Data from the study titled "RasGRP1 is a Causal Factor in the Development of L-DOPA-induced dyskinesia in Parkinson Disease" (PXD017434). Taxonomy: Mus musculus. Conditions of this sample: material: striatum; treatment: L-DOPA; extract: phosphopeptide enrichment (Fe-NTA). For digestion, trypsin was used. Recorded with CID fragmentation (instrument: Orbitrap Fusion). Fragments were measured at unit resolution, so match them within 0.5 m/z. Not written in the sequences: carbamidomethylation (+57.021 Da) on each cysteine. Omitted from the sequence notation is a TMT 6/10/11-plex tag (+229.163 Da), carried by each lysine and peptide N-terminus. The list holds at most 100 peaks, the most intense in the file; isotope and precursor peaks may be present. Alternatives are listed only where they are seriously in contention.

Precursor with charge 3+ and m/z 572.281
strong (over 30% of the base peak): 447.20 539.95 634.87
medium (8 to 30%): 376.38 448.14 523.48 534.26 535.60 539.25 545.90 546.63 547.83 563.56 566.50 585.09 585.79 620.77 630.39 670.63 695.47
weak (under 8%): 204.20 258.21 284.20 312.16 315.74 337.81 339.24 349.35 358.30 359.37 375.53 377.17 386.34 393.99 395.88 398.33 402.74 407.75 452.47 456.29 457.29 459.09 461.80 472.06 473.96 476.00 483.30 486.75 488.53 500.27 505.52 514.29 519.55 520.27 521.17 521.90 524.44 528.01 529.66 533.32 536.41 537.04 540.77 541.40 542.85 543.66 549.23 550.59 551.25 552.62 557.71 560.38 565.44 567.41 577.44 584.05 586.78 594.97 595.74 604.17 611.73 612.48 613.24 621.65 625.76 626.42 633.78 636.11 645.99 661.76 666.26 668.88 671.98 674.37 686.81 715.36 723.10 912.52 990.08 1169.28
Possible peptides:
1. EES[Phospho]AGEEQVAK 99%
Mods: phosphorylation on S3 | Calculated monoisotopic mass: 1713.8228 Da | Explained intensity: 47% | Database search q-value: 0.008 | Protein match: Neurofilament light polypeptide (Nefl, P08551) | Residues: 530-540 | Species: Mus musculus | Measured neutral mass: 1713.821 Da
Identified fragments:
* 376.38 = y(1) +K
* 447.20 = y(2) +A
* 546.63 = y(3) +V
* 912.52 = b(6)
* 634.87 = b(9)++ +EQV
* 565.44 = y(9)-H3PO4++
* 407.75 = b(6)-H3PO4++
* 670.63 = b(10)++ or y(10)-NH3++
* 539.95 = precursor-H3PO4+++
* 566.50 = precursor-H2O+++
* 448.14 = y(2) iso1